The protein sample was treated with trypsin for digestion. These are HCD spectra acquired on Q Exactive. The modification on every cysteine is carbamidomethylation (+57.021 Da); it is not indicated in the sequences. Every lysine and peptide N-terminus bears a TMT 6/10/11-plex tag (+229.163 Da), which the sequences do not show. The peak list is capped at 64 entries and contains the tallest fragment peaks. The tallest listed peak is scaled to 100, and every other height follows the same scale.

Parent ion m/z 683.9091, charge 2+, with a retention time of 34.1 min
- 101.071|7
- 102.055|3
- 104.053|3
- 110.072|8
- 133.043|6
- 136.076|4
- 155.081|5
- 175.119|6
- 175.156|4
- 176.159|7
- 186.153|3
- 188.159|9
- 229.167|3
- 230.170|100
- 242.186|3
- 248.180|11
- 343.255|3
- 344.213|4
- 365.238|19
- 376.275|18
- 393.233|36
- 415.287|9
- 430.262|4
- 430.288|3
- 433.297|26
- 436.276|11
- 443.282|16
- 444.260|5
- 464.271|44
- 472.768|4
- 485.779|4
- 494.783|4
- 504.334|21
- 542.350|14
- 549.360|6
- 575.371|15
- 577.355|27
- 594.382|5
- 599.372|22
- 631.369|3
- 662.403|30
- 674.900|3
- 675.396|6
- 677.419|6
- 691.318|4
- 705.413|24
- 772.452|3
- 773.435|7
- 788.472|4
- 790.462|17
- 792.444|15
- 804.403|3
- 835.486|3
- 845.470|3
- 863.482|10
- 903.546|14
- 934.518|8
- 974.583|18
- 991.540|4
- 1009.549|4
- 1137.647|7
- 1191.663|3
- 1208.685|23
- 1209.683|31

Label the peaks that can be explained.
230.17 is intact tag, 464.27 is b2, 393.23 is b1, 662.40 is y5, 577.36 is b3, 433.30 is y2, 705.41 is b4, 504.33 is y3, 365.24 is a1, 974.58 is y8, 376.28 is y1, 790.46 is y6, 575.37 is y4, 792.44 is b5, 903.55 is y7, 436.28 is a2, 863.48 is b6, 415.29 is y2-18, 934.52 is b7, 773.44 is y6-17, 101.07 is Imm-Q, 675.40 is p-17^2, 549.36 is a3, 677.42 is a4, 991.54 is b8, 136.08 is Imm-Y, 674.90 is p-18^2, 835.49 is a6, 772.45 is y6-18, 845.47 is b6-18

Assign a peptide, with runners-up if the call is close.
- YALQSAAGK (high)

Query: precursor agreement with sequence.
The computed m/z is 683.9084; the error is therefore +1.1 ppm.

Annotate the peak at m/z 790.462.
The m/z 790.462 peak is y6, meaning the last 6 residues (QSAAGK), charge 1+.

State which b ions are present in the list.
b1, b2, b3, b4, b5, b6, b7 and b8.